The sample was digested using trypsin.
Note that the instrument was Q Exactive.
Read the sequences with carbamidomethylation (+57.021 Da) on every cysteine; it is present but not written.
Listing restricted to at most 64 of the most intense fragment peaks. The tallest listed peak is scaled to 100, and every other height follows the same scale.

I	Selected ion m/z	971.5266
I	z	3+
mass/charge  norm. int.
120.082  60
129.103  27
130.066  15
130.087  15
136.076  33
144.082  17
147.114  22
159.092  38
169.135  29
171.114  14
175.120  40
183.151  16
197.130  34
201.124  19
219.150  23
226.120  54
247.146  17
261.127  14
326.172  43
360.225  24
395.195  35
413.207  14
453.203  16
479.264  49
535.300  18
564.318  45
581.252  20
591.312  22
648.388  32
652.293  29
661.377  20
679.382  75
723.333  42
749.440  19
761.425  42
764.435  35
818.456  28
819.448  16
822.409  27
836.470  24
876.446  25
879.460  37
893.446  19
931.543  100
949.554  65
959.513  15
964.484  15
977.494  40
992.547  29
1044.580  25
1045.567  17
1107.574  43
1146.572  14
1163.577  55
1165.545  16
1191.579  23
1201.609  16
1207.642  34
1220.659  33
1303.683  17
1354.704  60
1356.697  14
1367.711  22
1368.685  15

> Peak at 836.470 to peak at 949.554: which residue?
The gap is 113.084, which matches leucine or isoleucine (L/I), residue mass 113.084.

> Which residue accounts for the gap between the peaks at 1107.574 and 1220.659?
Gap of 113.085 observed, consistent with residue mass 113.084 for leucine or isoleucine (L/I).

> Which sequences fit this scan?
AIVHNITSIPVESALM(ox)LDLDSLGFNVK (99%)

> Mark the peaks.
120.082 imm(F) | 129.103 y1-H2O | 130.087 y1-NH3 | 147.114 y1 | 326.172 int(PVE) | 360.225 y3 | 413.207 int(PVES) | 535.300 b5 | 564.318 y5 | 648.388 b6 | 749.440 b7 | 764.435 y7 | 818.456 b8-H2O | 819.448 b8-NH3 | 836.470 b8 | 879.460 y8 | 931.543 b9-H2O | 949.554 b9 | 992.547 y9 | 1107.574 y10 | 1220.659 y11

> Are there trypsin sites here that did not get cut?
None present.

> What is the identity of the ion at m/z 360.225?
m/z 360.225 corresponds to y3, i.e. the last 3 residues (NVK), charge 1+.

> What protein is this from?
Non-canonical heme oxygenase HOZ, chloroplastic (HOZ, Q8LDU1), residues 257 to 283; the same sequence is also encoded elsewhere (other genes: 2).